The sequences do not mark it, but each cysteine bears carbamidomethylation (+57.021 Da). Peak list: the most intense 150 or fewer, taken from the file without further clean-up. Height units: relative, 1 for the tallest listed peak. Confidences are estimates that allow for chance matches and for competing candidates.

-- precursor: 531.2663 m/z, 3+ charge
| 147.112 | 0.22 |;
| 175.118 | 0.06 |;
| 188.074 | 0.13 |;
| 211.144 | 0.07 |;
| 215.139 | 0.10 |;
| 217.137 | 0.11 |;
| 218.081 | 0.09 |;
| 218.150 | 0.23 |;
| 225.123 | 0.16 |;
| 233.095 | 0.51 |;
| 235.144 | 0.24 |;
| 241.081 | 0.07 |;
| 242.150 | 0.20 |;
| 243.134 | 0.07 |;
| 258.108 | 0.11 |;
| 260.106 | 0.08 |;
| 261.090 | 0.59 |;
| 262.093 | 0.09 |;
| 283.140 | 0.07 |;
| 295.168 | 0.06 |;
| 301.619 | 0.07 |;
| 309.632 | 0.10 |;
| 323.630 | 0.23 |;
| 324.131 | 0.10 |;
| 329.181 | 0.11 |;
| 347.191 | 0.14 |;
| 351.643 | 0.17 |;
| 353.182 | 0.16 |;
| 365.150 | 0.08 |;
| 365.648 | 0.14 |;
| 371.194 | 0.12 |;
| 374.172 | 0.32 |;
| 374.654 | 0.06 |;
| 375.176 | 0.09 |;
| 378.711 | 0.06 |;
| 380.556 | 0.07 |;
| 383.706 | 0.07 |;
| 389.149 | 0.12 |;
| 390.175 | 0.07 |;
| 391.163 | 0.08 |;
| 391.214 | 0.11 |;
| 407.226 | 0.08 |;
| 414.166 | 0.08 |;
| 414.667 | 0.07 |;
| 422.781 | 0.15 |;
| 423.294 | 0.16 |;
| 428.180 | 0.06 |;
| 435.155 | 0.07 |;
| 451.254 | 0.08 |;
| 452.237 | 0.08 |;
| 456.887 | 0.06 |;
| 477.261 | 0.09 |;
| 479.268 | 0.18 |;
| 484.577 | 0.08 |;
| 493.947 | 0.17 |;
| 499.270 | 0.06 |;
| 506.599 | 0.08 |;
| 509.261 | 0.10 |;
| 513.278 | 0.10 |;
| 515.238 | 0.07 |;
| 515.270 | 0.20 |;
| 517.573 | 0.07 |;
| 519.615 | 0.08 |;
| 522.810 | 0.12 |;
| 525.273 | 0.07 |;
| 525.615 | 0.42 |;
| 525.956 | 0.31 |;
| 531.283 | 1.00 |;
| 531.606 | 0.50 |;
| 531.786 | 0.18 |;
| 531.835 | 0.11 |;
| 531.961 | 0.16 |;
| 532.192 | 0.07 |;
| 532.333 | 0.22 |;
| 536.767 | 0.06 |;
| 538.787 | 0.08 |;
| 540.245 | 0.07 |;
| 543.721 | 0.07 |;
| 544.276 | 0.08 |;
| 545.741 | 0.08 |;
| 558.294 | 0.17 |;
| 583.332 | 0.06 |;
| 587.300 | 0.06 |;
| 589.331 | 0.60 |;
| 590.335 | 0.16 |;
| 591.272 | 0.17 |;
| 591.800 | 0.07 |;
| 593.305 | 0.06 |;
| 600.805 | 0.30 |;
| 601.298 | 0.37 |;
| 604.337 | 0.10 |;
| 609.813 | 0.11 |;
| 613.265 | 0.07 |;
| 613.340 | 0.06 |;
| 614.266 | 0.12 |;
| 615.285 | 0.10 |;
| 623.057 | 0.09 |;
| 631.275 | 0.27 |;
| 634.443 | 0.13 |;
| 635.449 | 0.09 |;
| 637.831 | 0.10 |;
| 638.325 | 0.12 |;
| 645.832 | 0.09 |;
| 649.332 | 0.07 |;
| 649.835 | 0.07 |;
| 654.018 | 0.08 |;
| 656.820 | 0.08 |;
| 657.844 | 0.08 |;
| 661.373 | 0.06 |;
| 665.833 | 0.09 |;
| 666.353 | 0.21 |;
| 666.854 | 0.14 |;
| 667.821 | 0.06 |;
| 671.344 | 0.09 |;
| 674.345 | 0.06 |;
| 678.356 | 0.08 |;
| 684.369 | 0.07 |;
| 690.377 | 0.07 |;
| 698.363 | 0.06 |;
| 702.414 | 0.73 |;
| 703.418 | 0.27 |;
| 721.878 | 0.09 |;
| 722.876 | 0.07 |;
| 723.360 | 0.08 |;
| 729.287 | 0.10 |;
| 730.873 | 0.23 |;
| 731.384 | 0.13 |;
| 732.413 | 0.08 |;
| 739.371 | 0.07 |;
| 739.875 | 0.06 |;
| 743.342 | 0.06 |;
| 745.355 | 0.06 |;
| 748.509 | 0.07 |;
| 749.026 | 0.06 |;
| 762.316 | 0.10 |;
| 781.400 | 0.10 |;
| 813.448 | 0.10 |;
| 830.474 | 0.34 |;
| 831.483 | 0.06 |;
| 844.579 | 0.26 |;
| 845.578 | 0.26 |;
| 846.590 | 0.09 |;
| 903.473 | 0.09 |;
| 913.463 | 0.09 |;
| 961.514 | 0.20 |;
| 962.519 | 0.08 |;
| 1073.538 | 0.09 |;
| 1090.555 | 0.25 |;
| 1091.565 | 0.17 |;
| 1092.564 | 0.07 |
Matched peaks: 147.112 -> y(1) | 215.139 -> int. EI-CO | 218.150 -> y(2) | 225.123 -> int. EI-H2O | 233.095 -> a(2) | 242.150 -> int. IQ | 243.134 -> int. EI | 258.108 -> int. QE | 260.106 -> int. MQ | 261.090 -> b(2) | 262.093 -> b(2) 13C | 295.168 -> y(4)²⁺ | 329.181 -> y(3)-H2O | 347.191 -> y(3) | 353.182 -> int. EIQ-H2O | 371.194 -> int. EIQ | 374.172 -> b(3) | 375.176 -> b(3) 13C | 389.149 -> int. QEM | 407.226 -> y(6)-NH3²⁺ | 589.331 -> y(4) | 590.335 -> y(4) 13C | 600.805 -> y(9)-H2O²⁺ | 601.298 -> y(9)-NH3²⁺ | 609.813 -> y(9)²⁺ | 613.265 -> b(5)-H2O | 631.275 -> b(5) | 657.844 -> y(10)-NH3²⁺ | 666.353 -> y(10)²⁺ | 666.854 -> y(10)²⁺ 13C | 702.414 -> y(5) | 703.418 -> y(5) 13C | 730.873 -> y(11)²⁺ | 762.316 -> b(6) | 813.448 -> y(6)-NH3 | 830.474 -> y(6) | 831.483 -> y(6) 13C | 961.514 -> y(7) | 962.519 -> y(7) 13C | 1073.538 -> y(8)-NH3 | 1090.555 -> y(8) | 1091.565 -> y(8) 13C | 1092.564 -> y(8) 13C2
Putative IDs:
1) MEIQEMQLK[GG]EAK | 65%
2) MELQEMQLK[GG]EAK | 35%

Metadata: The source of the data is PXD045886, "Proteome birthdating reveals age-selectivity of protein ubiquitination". Organism(s): Homo sapiens. The study develops proteome birthdating, which barcodes proteins by their time of synthesis with NeuCode isotopic lysine labels, to measure turnover and the age distribution of ubiquitinated proteins in human cells. These two runs are vehicle (DMSO) treated replicates. Sample conditions: treatment: vehicle (DMSO). Protease for the digest: trypsin. MS2 spectra: HCD, acquired on Orbitrap Fusion Lumos.